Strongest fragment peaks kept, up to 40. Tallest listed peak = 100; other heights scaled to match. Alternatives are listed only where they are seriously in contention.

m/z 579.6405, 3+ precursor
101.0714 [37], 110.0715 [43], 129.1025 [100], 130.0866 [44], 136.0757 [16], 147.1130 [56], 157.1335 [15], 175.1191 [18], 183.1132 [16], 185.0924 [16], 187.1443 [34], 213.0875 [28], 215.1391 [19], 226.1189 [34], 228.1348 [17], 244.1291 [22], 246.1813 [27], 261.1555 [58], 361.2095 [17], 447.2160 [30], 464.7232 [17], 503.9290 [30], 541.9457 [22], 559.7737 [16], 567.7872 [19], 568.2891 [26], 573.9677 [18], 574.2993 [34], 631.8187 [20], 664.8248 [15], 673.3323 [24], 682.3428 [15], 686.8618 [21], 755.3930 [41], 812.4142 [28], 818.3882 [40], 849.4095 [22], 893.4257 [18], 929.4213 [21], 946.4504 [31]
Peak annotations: 147.1130 (y1 +K), 261.1555 (y2 +N), 686.8618 (y11++), 755.3930 (y12++ +H), 503.9290 (y12+++), 812.4142 (y13++ +N), 541.9457 (y13+++), 228.1348 (b2 +IN), 893.4257 (b7), 447.2160 (b7++), 567.7872 (b9++ +LQ), 631.8187 (b10++ +Q), 682.3428 (b11++ +T), 129.1025 (y1-H2O), 130.0866 (y1-NH3), 244.1291 (y2-NH3), 673.3323 (b11-H2O++), 573.9677 (precursor-NH3+++), 187.1443 (TI-CO internal), 215.1391 (TI internal), 101.0714 (imm(Q)), 110.0715 (imm(H)), 574.2993 (precursor-NH3+++ isotope)
Interpretation: INHERNELQQTINK - 99%
Modified residues: none
Error: +1.8 ppm
Bonds covered: 9 of 13
Protein: Kinetochore protein NDC80 homolog (NDC80, O14777)
Residues: 369-382
Measured neutral mass: 1735.900 Da

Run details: The origin of the sample is Homo sapiens. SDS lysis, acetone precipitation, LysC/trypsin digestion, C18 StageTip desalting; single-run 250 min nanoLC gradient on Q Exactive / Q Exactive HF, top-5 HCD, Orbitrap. Experimental condition: material: cell line; strain: IOSE7576. The digestion used trypsin. Fragmentation mode: HCD.